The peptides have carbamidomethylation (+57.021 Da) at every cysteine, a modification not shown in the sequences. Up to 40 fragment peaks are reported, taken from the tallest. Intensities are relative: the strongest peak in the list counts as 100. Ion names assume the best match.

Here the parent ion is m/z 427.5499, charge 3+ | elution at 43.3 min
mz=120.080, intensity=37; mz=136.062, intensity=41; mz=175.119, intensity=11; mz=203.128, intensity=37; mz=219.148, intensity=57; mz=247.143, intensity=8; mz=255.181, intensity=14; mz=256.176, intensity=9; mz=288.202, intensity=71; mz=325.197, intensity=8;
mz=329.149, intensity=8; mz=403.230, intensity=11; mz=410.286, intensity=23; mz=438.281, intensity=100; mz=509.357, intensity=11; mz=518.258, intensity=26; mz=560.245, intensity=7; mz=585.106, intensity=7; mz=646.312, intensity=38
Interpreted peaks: 120.08 = b2-NH3(2+), 175.12 = y1, 256.18 = b2, 288.20 = y2, 325.20 = b3-H3PO4, 403.23 = y3, 438.28 = b4-H3PO4, 518.26 = y4, 646.31 = y6
Candidate: RVS[Phospho]LVGADDLR (0.99)
Elemental formula: C50H90N17O20P
Calculated mass: 1279.6286 Da
Error: -0.5 ppm
Share of listed intensity explained: 59%
Cleavages seen: 6 of 10
Organism: Homo sapiens
Neutral mass: 1279.628 Da
Residues the ladder does not order: R1-V2, S3-V5, G6-A7

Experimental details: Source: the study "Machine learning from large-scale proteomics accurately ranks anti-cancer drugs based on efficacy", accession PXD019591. The sample was taken from Homo sapiens. Conditions of this sample: material: cancer cell line. enzyme=trypsin. Measured on Q Exactive Plus.